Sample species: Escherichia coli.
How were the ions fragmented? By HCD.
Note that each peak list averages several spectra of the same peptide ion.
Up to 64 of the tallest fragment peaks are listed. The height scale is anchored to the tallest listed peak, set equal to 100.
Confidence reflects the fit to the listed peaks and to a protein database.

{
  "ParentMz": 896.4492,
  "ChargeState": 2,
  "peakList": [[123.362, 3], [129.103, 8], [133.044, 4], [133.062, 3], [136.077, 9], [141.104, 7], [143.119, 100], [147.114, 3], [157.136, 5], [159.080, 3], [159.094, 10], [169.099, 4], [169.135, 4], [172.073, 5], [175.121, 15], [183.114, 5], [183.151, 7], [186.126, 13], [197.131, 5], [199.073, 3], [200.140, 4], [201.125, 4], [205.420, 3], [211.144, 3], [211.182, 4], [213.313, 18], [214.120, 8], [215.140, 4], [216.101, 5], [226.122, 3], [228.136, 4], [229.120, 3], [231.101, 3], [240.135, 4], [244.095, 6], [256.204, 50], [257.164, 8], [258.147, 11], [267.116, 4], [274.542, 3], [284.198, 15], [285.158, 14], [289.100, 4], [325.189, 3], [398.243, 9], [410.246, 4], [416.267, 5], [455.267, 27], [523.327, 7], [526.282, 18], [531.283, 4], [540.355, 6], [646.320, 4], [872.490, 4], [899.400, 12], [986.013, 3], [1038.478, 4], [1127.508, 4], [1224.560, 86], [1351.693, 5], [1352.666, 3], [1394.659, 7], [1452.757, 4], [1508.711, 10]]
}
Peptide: [+57.0215]-LLNGIPIDEEDFFGR
Confidence: 99%
Formula: C81H122N20O26
Calculated mass: 1790.8839 Da
Source protein: USG-1 protein (usg, P08390)
Residues the ladder does not order: L1-L2, I7-D8, E9-D11, F12-G14
Fragment ions: y1 175.121; y4 526.282; y7 899.400; y9 1127.508; y10 1224.560; y12 1394.659; y13 1508.711; b2 284.198; b3 398.243; b4 455.267; a1 143.119; a2 256.204; int. NG 172.073; int. IP-CO 183.151; int. LN-CO 200.140; int. ID-CO 201.125; int. IP 211.144; int. LN 228.136; int. ID 229.120; int. LNG 285.158